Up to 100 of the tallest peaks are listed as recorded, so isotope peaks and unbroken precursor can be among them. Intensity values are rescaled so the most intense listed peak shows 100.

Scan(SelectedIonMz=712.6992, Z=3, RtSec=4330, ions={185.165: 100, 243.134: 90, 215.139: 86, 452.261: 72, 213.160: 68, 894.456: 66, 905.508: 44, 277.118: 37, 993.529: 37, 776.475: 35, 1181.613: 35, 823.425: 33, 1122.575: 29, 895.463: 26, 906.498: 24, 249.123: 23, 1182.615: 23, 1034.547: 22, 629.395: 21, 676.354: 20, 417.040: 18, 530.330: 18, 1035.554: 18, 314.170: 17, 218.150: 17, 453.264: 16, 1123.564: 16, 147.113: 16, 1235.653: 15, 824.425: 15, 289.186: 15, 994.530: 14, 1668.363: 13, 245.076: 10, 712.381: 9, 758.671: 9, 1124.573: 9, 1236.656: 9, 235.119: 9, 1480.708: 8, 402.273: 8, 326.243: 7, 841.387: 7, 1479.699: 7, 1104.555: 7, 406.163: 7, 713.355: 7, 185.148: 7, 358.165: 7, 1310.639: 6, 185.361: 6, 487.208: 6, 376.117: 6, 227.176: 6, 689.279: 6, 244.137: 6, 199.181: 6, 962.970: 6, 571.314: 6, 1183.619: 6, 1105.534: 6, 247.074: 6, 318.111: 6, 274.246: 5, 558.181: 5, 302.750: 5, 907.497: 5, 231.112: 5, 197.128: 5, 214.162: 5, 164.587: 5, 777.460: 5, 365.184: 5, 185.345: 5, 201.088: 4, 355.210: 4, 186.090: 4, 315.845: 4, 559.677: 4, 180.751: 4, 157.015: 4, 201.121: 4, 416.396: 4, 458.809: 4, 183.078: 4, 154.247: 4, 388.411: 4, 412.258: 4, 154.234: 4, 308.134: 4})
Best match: VLLEAMDELEVAFSHPHAK, 99%
Modifications: none; Calculated monoisotopic mass: 2135.0721 Da; Matched intensity: 48%; Bonds covered: 14 of 18; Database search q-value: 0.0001; Protein match: Acetyl-CoA carboxylase, isoform A (Acc, A1Z784); Residues: 1579-1597; Organism: Drosophila melanogaster; Stretches of unproven order: V1-L2, A5-M6, D7-E8, S14-H15
Peak annotations: 147.11 y1 | 183.08 int EA-H2O | 185.17 a2 | 199.18 int LL-CO | 201.09 int EA | 201.12 y2-NH3 | 213.16 b2 | 214.16 b2 isotope | 218.15 y2 | 227.18 int LL | 235.12 int HP | 245.08 int DE | 247.07 int MD | 314.17 int LEA | 318.11 int AMD | 326.24 b3 | 355.21 y3 | 376.12 int MDE | 452.26 y4 | 453.26 y4 isotope | 676.35 y6 | 823.43 y7 | 824.43 y7 isotope | 841.39 y15++ | 894.46 y8 | 895.46 y8 isotope | 993.53 y9 | 994.53 y9 isotope | 1104.56 y10-H2O | 1105.53 y10-NH3 | 1122.58 y10 | 1235.65 y11 | 1236.66 y11 isotope | 1479.70 y13 | 1480.71 y13 isotope
Another precursor seems to contribute: LEFEEFVQLAAK, charge 2, m/z 712.38; its peaks: 243.13 b2 | 289.19 y3 | 402.27 y4 | 530.33 y5 | 629.40 y6 | 905.51 y8 | 1034.55 y9 | 1181.61 y10

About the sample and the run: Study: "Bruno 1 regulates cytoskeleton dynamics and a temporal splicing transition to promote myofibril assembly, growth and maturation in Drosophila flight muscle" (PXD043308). The sample analysed here came from Drosophila melanogaster. Sample details: material: flight muscle. Digestion of the proteins employed trypsin. Mass spectrometer Q Exactive HF, fragmentation HCD.